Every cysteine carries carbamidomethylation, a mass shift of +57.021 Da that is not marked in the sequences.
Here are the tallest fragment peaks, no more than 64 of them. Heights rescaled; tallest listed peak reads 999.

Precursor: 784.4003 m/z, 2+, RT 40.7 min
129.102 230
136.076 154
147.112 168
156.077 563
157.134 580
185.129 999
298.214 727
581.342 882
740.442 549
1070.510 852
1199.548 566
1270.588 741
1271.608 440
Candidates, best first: {"ALIAEGNCGTPHSIK": "highly likely, 90%"}
Elemental formula: C66H110N20O22S
Monoisotopic mass: 1566.7824 Da
Share of listed intensity explained: 77%
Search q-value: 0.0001
Source protein: Glucose-6-phosphate isomerase (GPI, Q68HC8)
Location: 590-604
Organism: Solanum lycopersicum
Order not shown by the fragments: A1-L2, G6-T10, P11-I14
Ions assigned: y1-H2O+ at 129.10, y1+ at 147.11, a2+ at 157.13, b2+ at 185.13, b3+ at 298.21, y5+ at 581.34, y10+ at 1070.51, y11+ at 1199.55, y12+ at 1270.59

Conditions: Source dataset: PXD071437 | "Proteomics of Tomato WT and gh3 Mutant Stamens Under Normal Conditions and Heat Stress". Organism: Solanum lycopersicum. Proteomes of tomato Micro-Tom wild type and gh3 mutant stamens are compared. Stamens from 10 mm buds were sampled under normal conditions and after 5 days of heat stress. The design tests genotype and heat effects. Recorded for this sample: strain: Micro-Tom; material: stamens from 10 mm floral buds. Proteins were proteolysed with trypsin. Spectra were acquired on Q Exactive.